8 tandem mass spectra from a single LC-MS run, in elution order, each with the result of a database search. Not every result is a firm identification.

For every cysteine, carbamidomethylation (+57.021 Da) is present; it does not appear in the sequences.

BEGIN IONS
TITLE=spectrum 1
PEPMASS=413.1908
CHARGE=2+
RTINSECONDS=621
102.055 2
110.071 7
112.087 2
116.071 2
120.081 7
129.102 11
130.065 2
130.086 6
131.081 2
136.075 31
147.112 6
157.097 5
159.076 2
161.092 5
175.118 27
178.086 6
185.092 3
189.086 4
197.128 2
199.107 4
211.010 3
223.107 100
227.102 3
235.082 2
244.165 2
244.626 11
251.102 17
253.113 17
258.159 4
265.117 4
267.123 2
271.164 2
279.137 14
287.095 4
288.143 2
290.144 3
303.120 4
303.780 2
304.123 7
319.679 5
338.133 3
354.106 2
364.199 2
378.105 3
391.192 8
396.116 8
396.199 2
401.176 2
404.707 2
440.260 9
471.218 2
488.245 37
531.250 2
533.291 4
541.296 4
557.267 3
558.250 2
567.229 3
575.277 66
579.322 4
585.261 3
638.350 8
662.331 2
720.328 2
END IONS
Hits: no peptide assigned

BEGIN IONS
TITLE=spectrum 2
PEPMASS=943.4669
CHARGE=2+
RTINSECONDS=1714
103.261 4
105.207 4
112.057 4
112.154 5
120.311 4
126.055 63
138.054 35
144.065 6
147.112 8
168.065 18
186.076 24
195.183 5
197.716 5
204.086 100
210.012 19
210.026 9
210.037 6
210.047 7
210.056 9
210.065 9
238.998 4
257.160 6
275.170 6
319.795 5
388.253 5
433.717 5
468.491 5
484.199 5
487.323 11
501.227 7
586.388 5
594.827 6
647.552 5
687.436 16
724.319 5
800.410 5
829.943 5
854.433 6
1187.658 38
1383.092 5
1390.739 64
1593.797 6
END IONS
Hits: no peptide assigned

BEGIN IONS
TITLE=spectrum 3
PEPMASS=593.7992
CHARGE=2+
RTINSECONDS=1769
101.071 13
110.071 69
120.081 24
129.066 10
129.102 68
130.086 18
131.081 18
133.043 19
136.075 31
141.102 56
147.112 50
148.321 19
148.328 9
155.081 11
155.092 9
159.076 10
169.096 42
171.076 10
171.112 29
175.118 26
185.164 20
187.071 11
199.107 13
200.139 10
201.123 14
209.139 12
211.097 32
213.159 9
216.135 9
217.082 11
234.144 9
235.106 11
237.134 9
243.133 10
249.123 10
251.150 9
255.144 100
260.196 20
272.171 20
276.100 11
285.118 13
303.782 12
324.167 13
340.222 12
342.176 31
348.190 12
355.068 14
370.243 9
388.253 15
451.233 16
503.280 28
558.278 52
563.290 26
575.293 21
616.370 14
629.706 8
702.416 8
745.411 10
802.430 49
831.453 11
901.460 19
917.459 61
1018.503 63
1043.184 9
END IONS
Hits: no peptide assigned

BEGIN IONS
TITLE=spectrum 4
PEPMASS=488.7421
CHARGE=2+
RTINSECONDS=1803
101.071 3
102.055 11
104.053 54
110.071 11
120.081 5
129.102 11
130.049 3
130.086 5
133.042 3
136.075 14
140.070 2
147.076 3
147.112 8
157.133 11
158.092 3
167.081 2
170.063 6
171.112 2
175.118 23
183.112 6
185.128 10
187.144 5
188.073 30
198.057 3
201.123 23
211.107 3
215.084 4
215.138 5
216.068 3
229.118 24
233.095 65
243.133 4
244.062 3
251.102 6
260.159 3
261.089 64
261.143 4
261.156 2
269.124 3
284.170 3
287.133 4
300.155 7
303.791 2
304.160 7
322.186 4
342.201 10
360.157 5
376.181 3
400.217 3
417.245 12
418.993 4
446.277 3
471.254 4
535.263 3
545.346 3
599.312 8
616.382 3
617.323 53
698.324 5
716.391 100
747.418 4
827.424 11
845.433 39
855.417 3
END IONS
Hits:
1. MEVEALER | 0.90
Error: +0.1 ppm
Peaks accounted for:
- immonium E, 102.055
- immonium M, 104.053
- AL-CO internal, 157.133
- y1-NH3, 158.092
- y1, 175.118
- AL internal, 185.128
- EV-CO internal, 201.123
- EV-H2O internal, 211.107
- LE-CO internal, 215.138
- EV internal, 229.118
- a2, 233.095
- LE internal, 243.133
- b2, 261.089
- y2-NH3, 287.133
- VEA internal, 300.155
- y2, 304.160
- b3, 360.157
- y3-NH3, 400.217
- y3, 417.245
- y4-NH3, 471.254
- y5-H2O, 599.312
- y5, 617.323
- y6, 716.391
- y7-H2O, 827.424
- y7, 845.433

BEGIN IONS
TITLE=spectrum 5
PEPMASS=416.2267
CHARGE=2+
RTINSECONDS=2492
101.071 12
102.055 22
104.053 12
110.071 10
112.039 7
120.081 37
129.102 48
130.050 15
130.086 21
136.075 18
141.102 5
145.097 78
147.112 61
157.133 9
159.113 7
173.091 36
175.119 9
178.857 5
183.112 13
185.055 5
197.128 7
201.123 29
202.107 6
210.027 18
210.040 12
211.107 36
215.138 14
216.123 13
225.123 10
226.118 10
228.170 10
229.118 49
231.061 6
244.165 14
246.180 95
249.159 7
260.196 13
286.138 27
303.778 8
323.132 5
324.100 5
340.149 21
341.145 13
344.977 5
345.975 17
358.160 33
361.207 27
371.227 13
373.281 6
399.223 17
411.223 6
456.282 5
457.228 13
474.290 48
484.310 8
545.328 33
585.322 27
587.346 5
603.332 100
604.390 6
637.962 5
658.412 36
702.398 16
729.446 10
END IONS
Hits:
1. [+42.0106]-SVEIDVK | 0.95
Error: +0.4 ppm
Peaks accounted for:
- a1, 102.055
- y1-H2O, 129.102
- b1, 130.050
- y1-NH3, 130.086
- y1, 147.112
- a2, 201.123
- b2-H2O, 211.107
- y2-H2O, 228.170
- b2, 229.118
- y2, 246.180
- b3-H2O, 340.149
- b3, 358.160
- y3, 361.207
- y4-H2O, 456.282
- VEID internal, 457.228
- y4, 474.290
- y5-H2O, 585.322
- y5, 603.332
- y6, 702.398

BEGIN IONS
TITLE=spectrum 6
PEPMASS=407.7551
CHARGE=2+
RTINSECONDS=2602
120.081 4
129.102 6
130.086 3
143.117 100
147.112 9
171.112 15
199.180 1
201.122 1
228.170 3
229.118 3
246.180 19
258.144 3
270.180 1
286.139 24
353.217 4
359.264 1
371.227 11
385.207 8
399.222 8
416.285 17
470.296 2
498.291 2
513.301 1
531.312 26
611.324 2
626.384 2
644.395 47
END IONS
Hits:
1. GIIDGIVK | 0.98
Error: -0.4 ppm
Peaks accounted for:
- y1-H2O, 129.102
- y1-NH3, 130.086
- a2, 143.117
- y1, 147.112
- b2, 171.112
- ID-CO internal, 201.122
- y2-H2O, 228.170
- ID internal, 229.118
- y2, 246.180
- GIV internal, 270.180
- IDG internal, 286.139
- y3, 359.264
- a4, 371.227
- DGIV internal, 385.207
- b4, 399.222
- y4, 416.285
- y5-H2O, 513.301
- y5, 531.312
- y6-H2O, 626.384
- y6, 644.395

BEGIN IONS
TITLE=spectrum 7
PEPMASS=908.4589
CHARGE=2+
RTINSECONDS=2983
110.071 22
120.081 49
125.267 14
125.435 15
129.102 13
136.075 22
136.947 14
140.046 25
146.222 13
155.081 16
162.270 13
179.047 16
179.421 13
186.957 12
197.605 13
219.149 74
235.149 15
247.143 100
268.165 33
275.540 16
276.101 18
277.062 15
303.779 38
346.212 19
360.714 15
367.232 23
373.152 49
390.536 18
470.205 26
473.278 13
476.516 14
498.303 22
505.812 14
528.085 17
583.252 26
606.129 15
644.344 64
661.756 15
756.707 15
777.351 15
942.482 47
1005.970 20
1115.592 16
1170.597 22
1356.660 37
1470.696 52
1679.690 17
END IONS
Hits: not identified

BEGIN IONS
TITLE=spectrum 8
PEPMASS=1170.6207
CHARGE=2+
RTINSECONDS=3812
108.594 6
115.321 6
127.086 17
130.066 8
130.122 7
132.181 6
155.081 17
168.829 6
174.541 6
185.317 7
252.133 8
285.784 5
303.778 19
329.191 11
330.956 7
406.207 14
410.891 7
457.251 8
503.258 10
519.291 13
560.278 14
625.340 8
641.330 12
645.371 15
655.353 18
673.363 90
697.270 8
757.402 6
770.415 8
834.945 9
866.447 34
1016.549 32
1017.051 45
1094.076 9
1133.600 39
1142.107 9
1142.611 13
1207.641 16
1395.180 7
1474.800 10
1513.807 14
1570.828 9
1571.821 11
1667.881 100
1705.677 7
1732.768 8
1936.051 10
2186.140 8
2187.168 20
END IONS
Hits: none found

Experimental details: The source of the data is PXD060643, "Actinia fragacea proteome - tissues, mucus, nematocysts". Derived from Actinia fragacea. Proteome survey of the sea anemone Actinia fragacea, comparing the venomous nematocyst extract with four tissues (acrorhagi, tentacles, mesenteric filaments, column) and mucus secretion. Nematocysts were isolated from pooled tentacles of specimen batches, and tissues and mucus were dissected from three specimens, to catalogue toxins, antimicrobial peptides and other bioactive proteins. Conditions of this sample: extract: SDT buffer protein extract, trypsin digest. The digesting enzyme was trypsin. Peptides were fragmented with HCD and the spectra were recorded on Q Exactive HF.